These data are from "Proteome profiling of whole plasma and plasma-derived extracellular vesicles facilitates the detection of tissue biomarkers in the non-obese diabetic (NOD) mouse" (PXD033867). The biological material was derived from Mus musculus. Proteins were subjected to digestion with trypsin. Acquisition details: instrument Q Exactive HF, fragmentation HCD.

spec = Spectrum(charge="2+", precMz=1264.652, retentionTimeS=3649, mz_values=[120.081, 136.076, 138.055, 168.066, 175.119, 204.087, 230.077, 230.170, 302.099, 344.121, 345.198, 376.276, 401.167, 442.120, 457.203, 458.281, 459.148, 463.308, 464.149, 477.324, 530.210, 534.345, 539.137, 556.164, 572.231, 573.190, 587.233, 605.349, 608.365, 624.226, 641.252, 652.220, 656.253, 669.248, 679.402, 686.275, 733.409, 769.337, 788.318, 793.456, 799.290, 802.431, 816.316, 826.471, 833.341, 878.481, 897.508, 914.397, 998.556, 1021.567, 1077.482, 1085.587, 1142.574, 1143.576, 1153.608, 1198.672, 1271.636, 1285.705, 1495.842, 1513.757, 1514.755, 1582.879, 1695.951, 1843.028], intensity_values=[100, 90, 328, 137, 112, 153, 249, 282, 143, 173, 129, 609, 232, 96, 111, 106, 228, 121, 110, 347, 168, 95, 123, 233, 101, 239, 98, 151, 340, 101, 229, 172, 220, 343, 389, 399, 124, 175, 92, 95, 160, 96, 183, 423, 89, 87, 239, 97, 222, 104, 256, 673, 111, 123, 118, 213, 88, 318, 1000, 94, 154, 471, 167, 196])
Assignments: 120.081 imm(F); 230.077 b2; 230.170 intact tag; 344.121 b3; 376.276 y1; 442.120 b4-NH3; 457.203 internal NDNI; 459.148 b4; 477.324 y2; 556.164 b5-NH3; 573.190 b5; 608.365 y3; 669.248 b6-NH3; 679.402 y4; 686.275 b6; 816.316 b7-NH3; 826.471 y5; 833.341 b7; 897.508 y6; 998.556 y7; 1085.587 y8; 1198.672 y9; 1285.705 y10; 1495.842 y12; 1582.879 y13; 1695.951 y14; 1843.028 y15
Sequences that fit: {"NDNDNIFLSPLSISTAFAMTK[TMT6plex]": 0.99}
Chemical formula: C109[13C]4H179N26[15N]O36S; Calculated mass: 2527.2831 Da; Matched intensity: 62%; Backbone bonds with an ion: 18 of 20; Source protein: Antithrombin-III (Serpinc1, P32261); Protein positions: 104-124; Organism: Mus musculus